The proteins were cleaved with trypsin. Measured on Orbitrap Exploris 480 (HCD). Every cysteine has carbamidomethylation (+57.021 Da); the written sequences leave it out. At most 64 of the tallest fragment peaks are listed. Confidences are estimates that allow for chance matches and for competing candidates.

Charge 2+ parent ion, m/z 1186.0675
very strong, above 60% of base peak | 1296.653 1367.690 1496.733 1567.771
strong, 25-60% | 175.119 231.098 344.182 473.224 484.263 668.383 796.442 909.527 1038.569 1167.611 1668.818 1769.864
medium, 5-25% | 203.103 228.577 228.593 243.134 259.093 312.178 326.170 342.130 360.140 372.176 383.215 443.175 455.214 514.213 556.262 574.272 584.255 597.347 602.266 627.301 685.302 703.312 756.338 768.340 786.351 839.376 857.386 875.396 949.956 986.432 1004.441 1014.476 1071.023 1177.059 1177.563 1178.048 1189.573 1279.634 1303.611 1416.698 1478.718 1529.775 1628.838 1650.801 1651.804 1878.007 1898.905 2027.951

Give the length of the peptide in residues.
Number of residues: 21.

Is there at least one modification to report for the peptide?
Modifications to report: none.

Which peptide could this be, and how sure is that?
TELEETTAEAEEEIQALTAHR [0.99]

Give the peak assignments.
y12 at 1367.69 | y13 at 1496.73 | y14 at 1567.77 | y11 at 1296.65 | y15 at 1668.82 | y10 at 1167.61 | b2 at 231.10 | y7 at 796.44 | y4 at 484.26 | y16 at 1769.86 | y6 at 668.38 | y1 at 175.12 | y9 at 1038.57 | y8 at 909.53 | b3 at 344.18 | b4 at 473.22 | y3 at 383.22 | y5 at 597.35 | y2 at 312.18 | p-NH3 2+ at 1177.56 | internal EL at 243.13 | y17 at 1898.91 | b8-H2O at 857.39 | b7-H2O at 786.35 | b5 at 602.27 | internal ELE at 372.18 | a2 at 203.10 | y13-H2O at 1478.72 | p-H2O 2+ at 1177.06 | b4-H2O at 455.21 | b6-H2O at 685.30 | b5-H2O at 584.26 | internal EE at 259.09 | b9-H2O at 986.43 | b6 at 703.31 | b9 at 1004.44 | internal EET-H2O at 342.13 | internal EET at 360.14 | a5 at 574.27 | y18 2+ at 1014.48 | y15-NH3 at 1651.80 | y11-NH3 at 1279.63 | b8 at 875.40 | y19 2+ at 1071.02 | y18 at 2027.95 | b3-H2O at 326.17 | y17 2+ at 949.96 | y15-H2O at 1650.80

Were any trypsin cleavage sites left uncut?
There are none.